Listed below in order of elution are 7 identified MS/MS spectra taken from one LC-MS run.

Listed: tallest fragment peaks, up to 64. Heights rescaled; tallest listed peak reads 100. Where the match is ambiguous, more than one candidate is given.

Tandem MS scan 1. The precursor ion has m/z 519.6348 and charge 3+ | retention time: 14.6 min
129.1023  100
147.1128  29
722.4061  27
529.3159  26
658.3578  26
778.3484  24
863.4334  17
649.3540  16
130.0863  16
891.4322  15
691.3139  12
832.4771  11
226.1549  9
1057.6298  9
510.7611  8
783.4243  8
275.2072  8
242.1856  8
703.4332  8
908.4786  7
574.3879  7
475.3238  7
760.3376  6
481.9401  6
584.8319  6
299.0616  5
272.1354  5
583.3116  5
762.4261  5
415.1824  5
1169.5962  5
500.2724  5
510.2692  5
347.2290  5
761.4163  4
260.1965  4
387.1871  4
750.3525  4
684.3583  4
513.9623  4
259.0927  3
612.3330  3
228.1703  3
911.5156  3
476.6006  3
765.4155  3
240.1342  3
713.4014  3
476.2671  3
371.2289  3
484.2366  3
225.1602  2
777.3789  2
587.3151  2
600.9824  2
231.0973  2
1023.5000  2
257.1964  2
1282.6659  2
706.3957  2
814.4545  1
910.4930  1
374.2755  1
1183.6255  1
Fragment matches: y1 at 147.1128, y2 at 275.2072, y3 at 374.2755, y4 at 475.3238, y5 at 574.3879, y6 at 703.4332, y7 at 832.4771, y9 at 1057.6298, y9^2+ at 529.3159, y11^2+ at 658.3578, y12^2+ at 722.4061, y12^3+ at 481.9401, b2 at 242.1856, b3 at 371.2289, b4 at 500.2724, b10 at 1183.6255, y1-18 at 129.1023, y1-17 at 130.0863, y2-18 at 257.1964, y10-18^2+ at 584.8319, y11-18^2+ at 649.3540, y12-18^2+ at 713.4014, b2-17 at 225.1602, b10-18^2+ at 583.3116, prec-17^3+ at 513.9623, int(PK) at 226.1549, int(VK) at 228.1703, int(EE-28) at 231.0973, int(EE) at 259.0927, int(KEE) at 387.1871, int(KEEP) at 484.2366, int(PKEEVT) at 684.3583
Candidates: {"IKEEPKEEVTVKK": "confident, 99%"}
Modifications: none; Formula: C69H121N17O23

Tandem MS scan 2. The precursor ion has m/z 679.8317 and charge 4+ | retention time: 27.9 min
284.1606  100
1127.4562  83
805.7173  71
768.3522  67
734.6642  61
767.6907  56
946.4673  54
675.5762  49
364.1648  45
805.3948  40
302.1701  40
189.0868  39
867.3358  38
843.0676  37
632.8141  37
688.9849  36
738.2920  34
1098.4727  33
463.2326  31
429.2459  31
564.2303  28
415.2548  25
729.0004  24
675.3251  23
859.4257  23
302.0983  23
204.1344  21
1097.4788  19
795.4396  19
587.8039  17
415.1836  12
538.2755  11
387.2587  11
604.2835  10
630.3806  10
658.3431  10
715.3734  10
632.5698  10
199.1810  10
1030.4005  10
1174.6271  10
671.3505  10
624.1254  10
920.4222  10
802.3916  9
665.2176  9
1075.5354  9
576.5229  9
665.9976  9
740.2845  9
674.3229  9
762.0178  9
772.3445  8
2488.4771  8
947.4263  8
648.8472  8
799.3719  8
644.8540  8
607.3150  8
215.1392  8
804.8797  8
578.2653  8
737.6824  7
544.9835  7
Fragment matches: y2 at 204.1344, y3 at 364.1648, y4 at 463.2326, y5 at 578.2653, y6 at 738.2920, y7 at 867.3358, y8 at 1030.4005, y9 at 1127.4562, y9^2+ at 564.2303, y17^3+ at 688.9849, y18^3+ at 734.6642, y19^3+ at 767.6907, y20^3+ at 805.3948, y21^3+ at 843.0676, b2 at 189.0868, b3 at 302.1701, b4 at 415.2548, b3-18 at 284.1606, a4 at 387.2587, prec-17^4+ at 675.3251, int(TL) at 215.1392, prec-17^4+ isotope at 675.5762
Candidates: {"STLIVHQRTHTGEKPYEC[Carbamidomethyl]DVC[Carbamidomethyl]GK isolated at M+1": "probable, 90%"}
Modifications: carbamidomethylation on C18 and carbamidomethylation on C21; Formula: C114H183N35O38S2

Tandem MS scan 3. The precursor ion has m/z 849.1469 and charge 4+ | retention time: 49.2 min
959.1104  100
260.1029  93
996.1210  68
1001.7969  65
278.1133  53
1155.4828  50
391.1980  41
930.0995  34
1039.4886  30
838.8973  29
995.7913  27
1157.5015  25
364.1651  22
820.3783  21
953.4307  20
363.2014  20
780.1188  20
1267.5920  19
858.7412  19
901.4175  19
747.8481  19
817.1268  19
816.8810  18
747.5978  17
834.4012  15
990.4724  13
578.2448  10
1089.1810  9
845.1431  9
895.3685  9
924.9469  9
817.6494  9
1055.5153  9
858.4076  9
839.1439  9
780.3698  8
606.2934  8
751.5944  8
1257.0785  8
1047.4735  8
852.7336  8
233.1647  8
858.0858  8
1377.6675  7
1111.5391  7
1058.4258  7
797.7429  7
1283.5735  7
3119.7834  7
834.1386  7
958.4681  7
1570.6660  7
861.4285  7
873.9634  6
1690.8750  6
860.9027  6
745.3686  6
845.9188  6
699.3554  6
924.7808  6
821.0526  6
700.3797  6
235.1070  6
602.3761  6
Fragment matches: y3 at 364.1651, y7 at 895.3685, y8 at 1058.4258, y9 at 1155.4828, y9^2+ at 578.2448, y10 at 1283.5735, y20^3+ at 820.3783, y24^3+ at 959.1104, y25^3+ at 1001.7969, y25^4+ at 751.5944, y26^3+ at 1039.4886, b2 at 278.1133, b3 at 391.1980, b5 at 606.2934, b23^3+ at 930.0995, b2-18 at 260.1029, b19-17^2+ at 1111.5391, a3 at 363.2014
Candidates: {"[Carbamyl]-SFIQSSELTQHQRTHTGEKPYEC[Carbamidomethyl]LEC[Carbamidomethyl]GK": "probable, 90%"}
Modifications: carbamylation on the N-terminus, carbamidomethylation on C23 and carbamidomethylation on C26; Formula: C142H221N43O50S2

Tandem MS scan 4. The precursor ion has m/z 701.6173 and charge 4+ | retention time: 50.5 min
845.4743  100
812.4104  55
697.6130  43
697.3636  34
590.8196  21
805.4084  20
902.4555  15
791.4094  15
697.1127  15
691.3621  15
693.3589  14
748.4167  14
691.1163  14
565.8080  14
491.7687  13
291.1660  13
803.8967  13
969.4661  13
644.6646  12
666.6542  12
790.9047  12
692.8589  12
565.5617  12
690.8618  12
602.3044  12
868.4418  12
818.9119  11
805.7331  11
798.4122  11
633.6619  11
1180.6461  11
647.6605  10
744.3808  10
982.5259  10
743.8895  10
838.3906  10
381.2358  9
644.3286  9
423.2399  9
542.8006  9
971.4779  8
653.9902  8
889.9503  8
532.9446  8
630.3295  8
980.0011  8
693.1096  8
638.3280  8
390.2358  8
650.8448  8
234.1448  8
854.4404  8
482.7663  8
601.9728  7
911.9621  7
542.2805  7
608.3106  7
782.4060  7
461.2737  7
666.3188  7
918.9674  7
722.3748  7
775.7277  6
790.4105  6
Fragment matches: y2 at 234.1448, y3 at 291.1660, y4 at 390.2358, y5 at 461.2737, y8 at 748.4167, y9 at 845.4743, y9^2+ at 423.2399, y10 at 982.5259, y10^2+ at 491.7687, y12 at 1180.6461, y12^2+ at 590.8196, b12^2+ at 650.8448, b13^2+ at 743.8895, b14^2+ at 812.4104, b17^2+ at 980.0011, b22^3+ at 805.4084, y10-18^2+ at 482.7663, b14-17^2+ at 803.8967, b16-18^2+ at 902.4555, b17-17^2+ at 971.4779, prec-18^4+ at 697.1127, prec-17^4+ at 697.3636, prec-17^4+ isotope at 697.6130
Candidates: {"[Carbamyl]-AAPFDRRATSLAWHPTHPSTVAVGSK": "probable, 90%"}
Modifications: carbamylation on the N-terminus; Formula: C124H191N39O36

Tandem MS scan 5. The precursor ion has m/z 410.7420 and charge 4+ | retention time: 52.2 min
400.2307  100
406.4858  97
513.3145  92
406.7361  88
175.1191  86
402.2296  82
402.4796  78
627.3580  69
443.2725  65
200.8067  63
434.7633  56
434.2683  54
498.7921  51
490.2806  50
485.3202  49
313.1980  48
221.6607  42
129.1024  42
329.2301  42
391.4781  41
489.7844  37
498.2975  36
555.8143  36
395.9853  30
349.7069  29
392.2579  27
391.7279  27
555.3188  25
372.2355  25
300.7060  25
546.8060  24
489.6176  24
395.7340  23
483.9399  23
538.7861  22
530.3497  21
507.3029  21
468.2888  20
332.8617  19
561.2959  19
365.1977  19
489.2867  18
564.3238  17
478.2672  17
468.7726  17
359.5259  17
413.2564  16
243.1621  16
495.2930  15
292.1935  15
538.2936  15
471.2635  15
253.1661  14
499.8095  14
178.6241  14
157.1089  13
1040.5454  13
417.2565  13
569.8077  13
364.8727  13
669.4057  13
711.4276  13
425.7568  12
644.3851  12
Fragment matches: y1 at 175.1191, y4^2+ at 300.7060, y4^3+ at 200.8067, y7^2+ at 443.2725, y8^2+ at 507.3029, y9^2+ at 564.3238, y12^3+ at 495.2930, b2 at 313.1980, b3 at 400.2307, b4 at 513.3145, b5 at 627.3580, b9 at 1040.5454, b12^3+ at 489.2867, y1-18 at 157.1089, y4-17^2+ at 292.1935, y5-17^2+ at 349.7069, y7-18^2+ at 434.2683, y7-17^2+ at 434.7633, y8-18^2+ at 498.2975, y8-17^2+ at 498.7921, y9-18^2+ at 555.3188, y9-17^2+ at 555.8143, a1 at 129.1024, a3 at 372.2355, a4 at 485.3202, prec-17^4+ at 406.4858, prec-17^4+ isotope at 406.7361, b12^3+ isotope at 489.6176
Candidates: {"[Carbamyl]-LRSINQGLDRLRR": "confident, 99%"}
Modifications: carbamylation on the N-terminus; Formula: C67H122N28O20

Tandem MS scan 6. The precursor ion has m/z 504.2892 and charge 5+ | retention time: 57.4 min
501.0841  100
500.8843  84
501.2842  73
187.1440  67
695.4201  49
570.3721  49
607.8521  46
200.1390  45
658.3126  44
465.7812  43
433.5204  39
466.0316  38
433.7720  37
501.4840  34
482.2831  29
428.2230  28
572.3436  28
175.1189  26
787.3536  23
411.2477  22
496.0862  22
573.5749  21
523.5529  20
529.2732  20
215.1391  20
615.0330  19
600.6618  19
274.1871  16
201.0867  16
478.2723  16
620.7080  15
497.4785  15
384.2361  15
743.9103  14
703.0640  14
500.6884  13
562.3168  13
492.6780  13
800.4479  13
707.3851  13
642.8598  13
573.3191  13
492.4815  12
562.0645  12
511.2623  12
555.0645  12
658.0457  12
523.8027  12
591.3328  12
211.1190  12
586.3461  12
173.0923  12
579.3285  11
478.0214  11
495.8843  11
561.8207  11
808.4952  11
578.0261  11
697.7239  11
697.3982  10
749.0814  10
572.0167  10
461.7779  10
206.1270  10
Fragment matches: y1 at 175.1189, y2 at 274.1871, y3 at 411.2477, y3^2+ at 206.1270, y4 at 482.2831, y15^3+ at 620.7080, y17^3+ at 697.3982, b4 at 428.2230, b5 at 529.2732, b6 at 658.3126, b7 at 787.3536, b18^3+ at 703.0640, b2-17 at 211.1190, b5-18 at 511.2623, prec-18^5+ at 500.6884, prec-17^5+ at 500.8843, int(VRQ) at 384.2361, prec-17^5+ isotope at 501.0841, prec-17^5+ 2nd isotope at 501.2842, prec-17^5+ 3rd isotope at 501.4840
Candidates: {"ARAETEELIRERVRQVVAHVR": "probable, 90%"}
Modifications: none; Formula: C106H185N39O32

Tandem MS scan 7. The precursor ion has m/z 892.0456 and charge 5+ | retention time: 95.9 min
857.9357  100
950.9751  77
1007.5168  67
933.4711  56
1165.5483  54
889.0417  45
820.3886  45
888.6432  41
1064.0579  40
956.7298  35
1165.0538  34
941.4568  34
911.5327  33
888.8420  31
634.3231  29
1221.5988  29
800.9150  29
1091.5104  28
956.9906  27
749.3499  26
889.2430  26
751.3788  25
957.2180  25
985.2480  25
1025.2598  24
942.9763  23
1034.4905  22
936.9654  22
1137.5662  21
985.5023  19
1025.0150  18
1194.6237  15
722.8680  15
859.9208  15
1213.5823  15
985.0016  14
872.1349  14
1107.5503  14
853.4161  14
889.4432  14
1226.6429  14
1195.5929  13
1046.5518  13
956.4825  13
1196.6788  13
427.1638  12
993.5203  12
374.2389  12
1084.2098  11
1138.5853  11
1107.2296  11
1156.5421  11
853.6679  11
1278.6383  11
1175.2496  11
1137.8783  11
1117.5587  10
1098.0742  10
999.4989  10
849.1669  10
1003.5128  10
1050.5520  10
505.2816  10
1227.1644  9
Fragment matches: y4 at 374.2389, y5 at 505.2816, y6 at 634.3231, y7 at 749.3499, y8 at 820.3886, y9 at 933.4711, y10 at 1046.5518, y15^2+ at 859.9208, y16^2+ at 941.4568, y17^2+ at 1034.4905, y18^2+ at 1091.5104, y19^2+ at 1165.0538, y20^2+ at 1221.5988, b11^2+ at 722.8680, b12^2+ at 751.3788, b13^2+ at 800.9150, b14^2+ at 857.9357, b15^2+ at 950.9751, b16^2+ at 1007.5168, b17^2+ at 1064.0579, b19^2+ at 1194.6237, y19-17^2+ at 1156.5421, b20-18^2+ at 1278.6383, y19^2+ isotope at 1165.5483
Candidates: {"NRNQLREYQLEGVNWLLFNWYNRQNC[Carbamidomethyl]ILADEMGLGK isolated at M+1": "probable, 90%"}
Modifications: carbamidomethylation on C26; Formula: C197H300N58O57S2

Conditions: This sample is of Homo sapiens origin. Digestion protease: trypsin. The experiment used HCD for fragmentation.